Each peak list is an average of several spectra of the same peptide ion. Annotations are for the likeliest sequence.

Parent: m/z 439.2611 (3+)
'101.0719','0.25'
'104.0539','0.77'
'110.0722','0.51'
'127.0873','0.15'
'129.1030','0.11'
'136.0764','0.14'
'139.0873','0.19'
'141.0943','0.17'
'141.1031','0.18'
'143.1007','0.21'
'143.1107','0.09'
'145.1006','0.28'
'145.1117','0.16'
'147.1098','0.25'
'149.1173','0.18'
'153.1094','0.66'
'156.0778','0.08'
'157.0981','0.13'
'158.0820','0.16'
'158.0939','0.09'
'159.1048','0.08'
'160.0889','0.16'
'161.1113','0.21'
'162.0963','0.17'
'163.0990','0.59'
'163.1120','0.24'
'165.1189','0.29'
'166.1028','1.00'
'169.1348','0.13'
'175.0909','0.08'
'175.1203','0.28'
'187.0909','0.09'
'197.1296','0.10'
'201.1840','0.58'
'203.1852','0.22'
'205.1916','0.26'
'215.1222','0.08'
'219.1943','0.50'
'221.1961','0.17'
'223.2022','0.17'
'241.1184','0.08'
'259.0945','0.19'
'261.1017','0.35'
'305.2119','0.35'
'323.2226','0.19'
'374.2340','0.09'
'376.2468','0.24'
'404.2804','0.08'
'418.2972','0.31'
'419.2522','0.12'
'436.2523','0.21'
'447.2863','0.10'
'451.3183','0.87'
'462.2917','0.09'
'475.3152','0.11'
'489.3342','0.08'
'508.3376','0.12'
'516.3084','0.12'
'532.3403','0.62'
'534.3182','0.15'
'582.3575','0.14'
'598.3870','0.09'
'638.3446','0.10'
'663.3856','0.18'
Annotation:
mz,ion
104.0539,imm(M)
305.2119,intact tag
418.2972,b1
451.3183,y1
475.3152,b2
532.3403,b3
582.3575,y2
663.3856,b4
Candidate peptides:
#1 [+304.2054]-LGGMAMK[+304.2054] (high)
Modified residues: an iTRAQ 8-plex tag on the N-terminus and an iTRAQ 8-plex tag on K7
Molecular formula: C43[13C]14H102N14[15N]2O14S2
Monoisotopic mass: 1314.7613 Da
Matched intensity: 22%
Bond coverage: 6 of 6

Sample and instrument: Organism of origin: Escherichia coli. Ions fragmented via HCD.